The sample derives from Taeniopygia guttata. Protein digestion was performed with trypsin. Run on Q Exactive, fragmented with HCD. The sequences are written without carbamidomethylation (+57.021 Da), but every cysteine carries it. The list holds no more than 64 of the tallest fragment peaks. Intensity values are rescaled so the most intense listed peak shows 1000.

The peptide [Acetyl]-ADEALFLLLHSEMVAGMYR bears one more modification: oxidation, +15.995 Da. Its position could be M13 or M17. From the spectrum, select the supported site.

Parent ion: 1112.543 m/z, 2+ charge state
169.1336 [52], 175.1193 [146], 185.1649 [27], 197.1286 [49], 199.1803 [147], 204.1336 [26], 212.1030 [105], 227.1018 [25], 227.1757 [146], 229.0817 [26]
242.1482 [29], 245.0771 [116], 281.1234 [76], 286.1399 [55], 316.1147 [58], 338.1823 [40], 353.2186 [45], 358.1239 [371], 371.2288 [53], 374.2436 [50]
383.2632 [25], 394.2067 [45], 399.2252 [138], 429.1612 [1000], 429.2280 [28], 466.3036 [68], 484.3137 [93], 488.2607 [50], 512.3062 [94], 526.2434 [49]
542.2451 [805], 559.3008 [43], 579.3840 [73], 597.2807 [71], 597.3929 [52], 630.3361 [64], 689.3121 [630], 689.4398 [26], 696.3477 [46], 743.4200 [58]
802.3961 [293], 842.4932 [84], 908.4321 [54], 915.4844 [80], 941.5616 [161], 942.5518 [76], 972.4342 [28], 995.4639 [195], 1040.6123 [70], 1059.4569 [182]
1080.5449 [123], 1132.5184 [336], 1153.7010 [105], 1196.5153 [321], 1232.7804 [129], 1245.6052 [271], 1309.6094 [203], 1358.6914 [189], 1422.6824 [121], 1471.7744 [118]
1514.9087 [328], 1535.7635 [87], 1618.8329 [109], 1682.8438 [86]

Compatible with y4 at 526.2434, y5 at 597.2807 and y6 at 696.3477: M13. Not compatible: M17. The peptide is [Acetyl]-ADEALFLLLHSEM[Oxidation]VAGMYR; the site is M13.

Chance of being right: 99%
Fragment matches: y1 175.1193 | internal LL-CO 199.1803 | internal LL 227.1757 | b2 229.0817 | internal DE 245.0771 | internal DEA 316.1147 | y2 338.1823 | b3 358.1239 | internal LFL 374.2436 | b4 429.1612 | y4 526.2434 | b5 542.2451 | y5 597.2807 | b6 689.3121 | y6 696.3477 | b7 802.3961 | y8-CH4SO 908.4321 | b8 915.4844 | y8 972.4342 | y9-CH4SO 995.4639 | y9 1059.4569 | precursor-CH4SO++ 1080.5449 | y10-CH4SO 1132.5184 | y10 1196.5153 | y11-CH4SO 1245.6052 | y11 1309.6094 | y12-CH4SO 1358.6914 | y12 1422.6824 | y13-CH4SO 1471.7744 | y13 1535.7635 | y14-CH4SO 1618.8329 | y14 1682.8438